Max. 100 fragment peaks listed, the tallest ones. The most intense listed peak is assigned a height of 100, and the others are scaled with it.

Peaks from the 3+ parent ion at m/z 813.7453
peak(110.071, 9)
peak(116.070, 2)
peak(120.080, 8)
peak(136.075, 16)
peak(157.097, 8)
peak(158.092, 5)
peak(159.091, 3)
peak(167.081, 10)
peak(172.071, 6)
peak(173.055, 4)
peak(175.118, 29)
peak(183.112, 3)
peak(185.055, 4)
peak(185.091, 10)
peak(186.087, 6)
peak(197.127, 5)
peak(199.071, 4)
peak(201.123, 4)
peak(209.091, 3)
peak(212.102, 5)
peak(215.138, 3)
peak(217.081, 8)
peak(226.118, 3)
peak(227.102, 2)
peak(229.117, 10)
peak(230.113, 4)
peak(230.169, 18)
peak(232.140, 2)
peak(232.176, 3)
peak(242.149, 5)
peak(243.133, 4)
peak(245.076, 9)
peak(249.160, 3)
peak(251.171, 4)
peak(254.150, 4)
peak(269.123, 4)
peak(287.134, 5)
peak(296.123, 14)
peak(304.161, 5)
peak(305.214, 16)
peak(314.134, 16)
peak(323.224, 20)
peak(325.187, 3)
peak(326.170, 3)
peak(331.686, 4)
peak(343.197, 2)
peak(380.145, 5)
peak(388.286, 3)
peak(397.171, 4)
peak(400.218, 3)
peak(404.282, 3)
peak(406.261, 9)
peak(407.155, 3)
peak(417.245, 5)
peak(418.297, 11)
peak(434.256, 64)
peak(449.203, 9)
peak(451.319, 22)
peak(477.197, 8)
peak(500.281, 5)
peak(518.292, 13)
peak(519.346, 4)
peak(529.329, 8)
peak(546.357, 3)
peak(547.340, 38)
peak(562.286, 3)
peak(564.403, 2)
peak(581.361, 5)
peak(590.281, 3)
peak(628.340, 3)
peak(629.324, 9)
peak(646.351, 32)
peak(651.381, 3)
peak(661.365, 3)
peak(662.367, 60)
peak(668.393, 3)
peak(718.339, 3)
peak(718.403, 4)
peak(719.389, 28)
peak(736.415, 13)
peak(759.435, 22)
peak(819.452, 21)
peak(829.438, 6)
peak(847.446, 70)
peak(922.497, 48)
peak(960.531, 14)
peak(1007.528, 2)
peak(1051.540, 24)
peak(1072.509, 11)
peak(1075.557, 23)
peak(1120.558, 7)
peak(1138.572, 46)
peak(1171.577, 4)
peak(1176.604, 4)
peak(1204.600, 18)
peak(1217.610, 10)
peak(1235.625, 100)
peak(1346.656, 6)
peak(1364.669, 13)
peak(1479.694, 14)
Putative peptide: (+304.21)-ELDGQLDEPSEYIQTLER - firm
PTMs: a TMTpro tag on the N-terminus | Monoisotopic mass: 2438.2138 Da | Intensity explained: 82% | Backbone bonds with an ion: 17 of 17 | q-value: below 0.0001 | Source protein: Nuclear pore complex protein Nup98-Nup96 (Nup98, Q6PFD9) | Location: 1284-1301 | Organism: Mus musculus | Measured neutral mass: 2438.214 Da
Peak assignments: 1235.63: y10, 847.45: b5, 434.26: b1, 662.37: b3, 922.50: y7, 1138.57: y9, 547.34: b2, 646.35: y5, 175.12: y1, 719.39: b4, 1051.54: y8, 1075.56: b7, 759.44: y6, 819.45: a5, 1204.60: b8, 136.08: immonium Y, 305.21: tag ion, 314.13: int EPS, 960.53: b6, 296.12: int EPS-H2O, 1479.69: y12, 518.29: y4, 1364.67: y11, 167.08: int PS-H2O, 229.12: int LD, 185.09: int PS, 1217.61: y10-H2O, 406.26: a1, 245.08: int DE, 629.32: y5-NH3, 157.10: int PS-CO, 529.33: b2-H2O, 217.08: int SE, 477.20: int PSEY, 1120.56: y9-H2O, 186.09: int GQ, 1346.66: y11-H2O, 829.44: b5-H2O, 287.13: y2-NH3, 417.25: y3, 304.16: y2, 380.15: int SEY, 158.09: y1-NH3, 197.13: int TL-H2O, 212.10: int QT-H2O, 242.15: int QL, 500.28: y4-H2O, 243.13: int LE, 199.07: int SE-H2O, 173.06: int DG, 1176.60: a8, 230.11: int QT, 519.35: a2, 201.12: int LD-CO, 628.34: y5-H2O, 325.19: int IQT-H2O, 400.22: y3-NH3, 215.14: int TL, 590.28: int PSEYI, 718.34: int PSEYIQ, 209.09: int EP-H2O, 227.10: int EP, 343.20: int IQT

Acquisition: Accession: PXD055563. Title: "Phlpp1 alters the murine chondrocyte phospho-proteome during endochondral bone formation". The sample was prepared from Mus musculus. Recorded for this sample: material: chondrocytes; extract: total protein (unenriched); fraction: 09. The protein sample was treated with trypsin for digestion. Which instrument? Orbitrap Fusion Lumos.